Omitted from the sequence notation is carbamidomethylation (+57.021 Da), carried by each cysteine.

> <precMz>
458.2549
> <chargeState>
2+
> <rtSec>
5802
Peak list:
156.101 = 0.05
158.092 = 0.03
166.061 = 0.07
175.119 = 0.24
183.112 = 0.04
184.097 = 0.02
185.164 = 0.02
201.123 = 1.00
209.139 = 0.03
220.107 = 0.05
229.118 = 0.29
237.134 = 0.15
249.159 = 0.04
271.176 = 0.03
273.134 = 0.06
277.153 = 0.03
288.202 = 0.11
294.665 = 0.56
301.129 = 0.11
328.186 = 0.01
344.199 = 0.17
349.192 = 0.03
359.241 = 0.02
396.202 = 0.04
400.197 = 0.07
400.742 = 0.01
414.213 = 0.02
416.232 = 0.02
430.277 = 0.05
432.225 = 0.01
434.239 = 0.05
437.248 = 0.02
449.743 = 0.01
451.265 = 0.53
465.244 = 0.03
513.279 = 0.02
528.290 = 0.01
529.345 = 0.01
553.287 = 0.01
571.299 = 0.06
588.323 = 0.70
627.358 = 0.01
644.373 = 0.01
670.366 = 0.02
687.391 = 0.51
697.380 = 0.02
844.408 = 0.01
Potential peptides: {"DIVHYLR": "99%"}
Chemical formula: C42H66N12O11 | Calculated monoisotopic mass: 914.4974 Da | Error: -2.4 ppm | Cleavages seen: 6 of 6 | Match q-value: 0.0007 | Measured neutral mass: 914.495 Da
Peaks accounted for:
- y1, 175.119
- y2, 288.202
- y3, 451.265
- y4, 588.323
- y4++, 294.665
- y5, 687.391
- y5++, 344.199
- y6++, 400.742
- b2, 229.118
- b3, 328.186
- b4, 465.244
- y1-NH3, 158.092
- y2-NH3, 271.176
- y3-NH3, 434.239
- y4-NH3, 571.299
- y5-NH3, 670.366
- a2, 201.123
- a4, 437.248
- parent-NH3++, 449.743
- int(VH-CO), 209.139
- int(VH), 237.134
- int(YL-CO), 249.159
- int(HY-CO), 273.134
- int(YL), 277.153
- int(HY), 301.129
- int(VHY), 400.197
- int(HYL), 414.213
- int(IVHY), 513.279

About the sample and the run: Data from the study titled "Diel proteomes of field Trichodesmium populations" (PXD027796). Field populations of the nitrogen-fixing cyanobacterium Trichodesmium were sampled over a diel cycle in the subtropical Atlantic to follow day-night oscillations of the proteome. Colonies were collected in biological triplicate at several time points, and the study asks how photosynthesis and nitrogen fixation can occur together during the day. Conditions of this sample: organism: Trichodesmium; material: colonies of mixed morphology; setting: open ocean surface, subtropical Atlantic; extract: SDS protein extract, tryptic digest. Peptides were produced with trypsin as the protease. Measured on Q Exactive HF.